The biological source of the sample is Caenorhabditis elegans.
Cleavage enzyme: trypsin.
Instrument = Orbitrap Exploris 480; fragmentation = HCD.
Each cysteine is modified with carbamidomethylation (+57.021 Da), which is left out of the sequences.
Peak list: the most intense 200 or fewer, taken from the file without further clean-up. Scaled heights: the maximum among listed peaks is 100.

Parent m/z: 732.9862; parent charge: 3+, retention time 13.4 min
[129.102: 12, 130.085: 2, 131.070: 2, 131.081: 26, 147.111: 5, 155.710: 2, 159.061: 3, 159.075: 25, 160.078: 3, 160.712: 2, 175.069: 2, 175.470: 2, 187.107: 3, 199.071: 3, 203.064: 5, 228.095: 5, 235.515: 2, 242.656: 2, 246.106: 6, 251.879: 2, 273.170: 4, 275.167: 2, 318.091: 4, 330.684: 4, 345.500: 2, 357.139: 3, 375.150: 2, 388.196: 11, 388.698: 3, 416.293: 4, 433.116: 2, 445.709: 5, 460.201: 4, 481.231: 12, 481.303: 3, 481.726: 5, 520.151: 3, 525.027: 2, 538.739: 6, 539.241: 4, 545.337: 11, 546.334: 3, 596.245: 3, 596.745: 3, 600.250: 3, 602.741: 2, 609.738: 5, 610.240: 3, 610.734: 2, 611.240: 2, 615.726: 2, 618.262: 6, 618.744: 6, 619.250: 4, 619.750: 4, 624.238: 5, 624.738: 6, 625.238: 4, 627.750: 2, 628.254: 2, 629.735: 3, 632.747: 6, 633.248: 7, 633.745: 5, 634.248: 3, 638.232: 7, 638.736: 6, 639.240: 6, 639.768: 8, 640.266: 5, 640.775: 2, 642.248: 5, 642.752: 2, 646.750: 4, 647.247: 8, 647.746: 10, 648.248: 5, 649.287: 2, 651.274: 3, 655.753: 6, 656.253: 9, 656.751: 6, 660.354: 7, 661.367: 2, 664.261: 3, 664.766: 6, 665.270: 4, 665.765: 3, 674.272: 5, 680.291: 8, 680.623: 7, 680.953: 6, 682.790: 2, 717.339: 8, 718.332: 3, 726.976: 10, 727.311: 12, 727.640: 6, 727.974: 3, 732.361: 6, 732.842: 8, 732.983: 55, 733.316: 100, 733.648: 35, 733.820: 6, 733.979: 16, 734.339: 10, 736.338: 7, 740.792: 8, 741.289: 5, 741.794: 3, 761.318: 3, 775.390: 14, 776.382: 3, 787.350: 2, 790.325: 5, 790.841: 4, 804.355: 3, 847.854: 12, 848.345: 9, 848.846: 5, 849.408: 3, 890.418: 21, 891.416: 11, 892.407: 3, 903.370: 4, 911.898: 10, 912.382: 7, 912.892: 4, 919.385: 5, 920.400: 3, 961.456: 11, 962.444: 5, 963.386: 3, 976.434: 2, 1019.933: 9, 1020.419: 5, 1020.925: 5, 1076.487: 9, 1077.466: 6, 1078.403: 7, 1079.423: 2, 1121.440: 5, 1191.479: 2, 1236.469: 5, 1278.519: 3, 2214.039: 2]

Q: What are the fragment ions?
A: 147.111 = y1 +K | 416.293 = y3 +RL | 545.337 = y4 +E | 273.170 = y4 2+ | 660.354 = y5 +D | 330.684 = y5 2+ | 775.390 = y6 +D | 388.196 = y6 2+ | 890.418 = y7 +D | 445.709 = y7 2+ | 961.456 = y8 +A | 481.231 = y8 2+ | 1076.487 = y9 +D | 538.739 = y9 2+ | 1191.479 = y10 +D | 596.245 = y10 2+ | 1278.519 = y11 +S | 639.768 = y11 2+ | 740.792 = y13 2+ +SD | 790.325 = y14 2+ +V | 847.854 = y15 2+ +D | 911.898 = y16 2+ +K | 976.434 = y17 2+ +E | 651.274 = y17 3+ | 1019.933 = y18 2+ +S | 680.291 = y18 3+ | 159.075 = b2 +SA | 246.106 = b3 +S | 375.150 = b4 +E | 618.262 = b6 +KD | 717.339 = b7 +V | 804.355 = b8 +S | 919.385 = b9 +D | 460.201 = b9 2+ | 1121.440 = b11 +SD | 1236.469 = b12 +D | 618.744 = b12 2+ | 129.102 = y1-H2O | 130.085 = y1-NH3 | 903.370 = y16-NH3 2+ | 228.095 = b3-H2O | 357.139 = b4-H2O | 600.250 = b6-H2O | 787.350 = b8-NH3 | 609.738 = b12-H2O 2+ | 131.081 = a2 | 726.976 = prec-H2O 3+ | 175.069 = int(SD-CO) | 187.107 = int(VS) | 203.064 = int(SD) | 318.091 = int(DSD) | 433.116 = int(DSDD) | 160.078 = b2 isotope | 388.698 = y6 2+ isotope | 539.241 = y9 2+ isotope | 596.745 = y10 2+ isotope | 610.240 = b12-H2O 2+ isotope | 619.250 = b12 2+ isotope | 619.750 = b12 2+ 2nd isotope | 640.266 = y11 2+ isotope | 680.623 = y18 3+ isotope | 680.953 = y18 3+ 2nd isotope | 727.311 = prec-H2O 3+ isotope | 727.640 = prec-H2O 3+ 2nd isotope | 727.974 = prec-H2O 3+ 3rd isotope | 741.289 = y13 2+ isotope | 741.794 = y13 2+ 2nd isotope | 891.416 = y7 isotope

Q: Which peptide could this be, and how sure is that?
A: SASEKDVSDSDDADDDERLK
Reliability: firm